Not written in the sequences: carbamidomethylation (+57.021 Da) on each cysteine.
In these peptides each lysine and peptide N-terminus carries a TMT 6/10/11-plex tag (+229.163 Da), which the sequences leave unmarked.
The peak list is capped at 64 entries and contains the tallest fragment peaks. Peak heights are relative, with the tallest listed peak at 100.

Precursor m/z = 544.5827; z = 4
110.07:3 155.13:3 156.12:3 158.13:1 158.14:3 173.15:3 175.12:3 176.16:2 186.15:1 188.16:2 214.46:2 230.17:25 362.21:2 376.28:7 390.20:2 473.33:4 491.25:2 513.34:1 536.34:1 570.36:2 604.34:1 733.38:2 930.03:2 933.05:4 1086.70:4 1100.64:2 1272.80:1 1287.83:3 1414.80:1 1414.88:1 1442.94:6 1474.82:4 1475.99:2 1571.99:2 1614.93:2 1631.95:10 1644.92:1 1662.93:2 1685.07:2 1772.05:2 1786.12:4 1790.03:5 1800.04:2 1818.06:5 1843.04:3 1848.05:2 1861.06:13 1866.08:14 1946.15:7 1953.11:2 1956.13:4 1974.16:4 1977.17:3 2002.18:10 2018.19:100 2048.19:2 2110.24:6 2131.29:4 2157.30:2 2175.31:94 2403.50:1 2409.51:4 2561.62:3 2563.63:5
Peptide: CTLEGTKKGHK - 0.90
Modified residues: only the fixed ones
Mass error: +0.0 ppm
Share of listed intensity explained: 38%
Bonds covered: 7 of 10
Protein: SPARC (SPARC, P09486)
Residues: 130-140
Precursor neutral mass: 2174.302 Da
Peak labels: 110.07 (Imm-H) | 230.17 (intact tag) | 362.21 (a1) | 376.28 (y1) | 390.20 (b1) | 491.25 (b2) | 513.34 (y2) | 570.36 (y3) | 604.34 (b3) | 733.38 (b4) | 1442.94 (y7) | 1571.99 (y8) | 1685.07 (y9) | 1772.05 (a10) | 1786.12 (y10) | 1800.04 (b10) | 2175.31 (prec)

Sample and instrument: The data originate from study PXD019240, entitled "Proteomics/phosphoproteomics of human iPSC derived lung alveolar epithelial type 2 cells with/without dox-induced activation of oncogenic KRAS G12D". Taxonomy: Homo sapiens. Recorded for this sample: strain: iPSC line with NKX2-1 GFP and SFTPC tdTomato reporters; material: iPSC-derived alveolar epithelial type 2 cells; genotype: doxycycline-inducible KRAS G12D in AAVS1; extract: whole proteome; tmt mix: doxycycline vs vehicle. The protease used was trypsin. Measured on Q Exactive HF-X. Fragment peaks have been charge-reduced to 1+ wherever their charge could be determined.